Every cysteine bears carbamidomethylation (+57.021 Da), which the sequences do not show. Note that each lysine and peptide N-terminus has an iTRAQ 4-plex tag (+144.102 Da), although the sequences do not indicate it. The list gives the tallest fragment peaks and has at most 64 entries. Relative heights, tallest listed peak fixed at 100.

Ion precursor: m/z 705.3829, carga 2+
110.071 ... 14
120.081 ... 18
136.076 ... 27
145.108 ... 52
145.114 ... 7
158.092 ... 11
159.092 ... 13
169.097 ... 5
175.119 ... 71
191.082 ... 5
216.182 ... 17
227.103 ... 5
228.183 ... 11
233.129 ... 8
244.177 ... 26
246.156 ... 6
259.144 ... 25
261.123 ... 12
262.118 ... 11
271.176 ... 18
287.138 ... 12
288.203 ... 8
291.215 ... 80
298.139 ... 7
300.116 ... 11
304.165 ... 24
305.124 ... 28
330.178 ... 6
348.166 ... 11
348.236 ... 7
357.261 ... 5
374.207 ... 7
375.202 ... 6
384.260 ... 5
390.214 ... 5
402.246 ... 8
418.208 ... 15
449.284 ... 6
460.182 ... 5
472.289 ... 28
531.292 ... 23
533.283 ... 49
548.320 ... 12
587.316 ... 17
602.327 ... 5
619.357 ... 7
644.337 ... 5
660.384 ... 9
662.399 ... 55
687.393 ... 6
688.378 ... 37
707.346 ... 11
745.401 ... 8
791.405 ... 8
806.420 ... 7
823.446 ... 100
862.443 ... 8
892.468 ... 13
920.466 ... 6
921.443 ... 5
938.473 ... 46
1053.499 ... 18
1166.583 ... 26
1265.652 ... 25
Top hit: VLDN[Deamidated]GFAPYLR
Certainty: 99%
PTMs: deamidation on N4 | Monoisotopic mass: 1408.7473 Da | Precursor mass error: +2.8 ppm | Share of listed intensity explained: 53% | Bonds covered: 9 of 10 | Protein match: Polypeptide N-acetylgalactosaminyltransferase 12 (Galnt12, Q8BGT9)
Identified fragments: immonium F at 120.081; immonium Y at 136.076; tag ion at 145.108; y1-NH3 at 158.092; internal AP at 169.097; y1 at 175.119; a1 at 216.182; internal PY-CO at 233.129; b1 at 244.177; internal PY at 261.123; y2-NH3 at 271.176; y2 at 288.203; b2 at 357.261; internal PYL at 374.207; y6-NH3++ at 375.202; b3 at 472.289; y4-NH3 at 531.292; y4 at 548.320; b4 at 587.316; y5-NH3 at 602.327; y5 at 619.357; b5 at 644.337; b6 at 791.405; y7-NH3 at 806.420; y7 at 823.446; b7 at 862.443; y8-NH3 at 921.443; y8 at 938.473; y9 at 1053.499; y10 at 1166.583

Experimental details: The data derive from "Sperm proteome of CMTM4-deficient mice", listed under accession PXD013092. The sample comes from Mus musculus. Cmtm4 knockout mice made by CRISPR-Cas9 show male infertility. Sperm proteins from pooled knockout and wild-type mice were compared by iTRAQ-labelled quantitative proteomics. Conditions of this sample: material: sperm; itraq mix: Cmtm4 knockout and wild type. Proteins were subjected to digestion with trypsin. MS used: Q Exactive.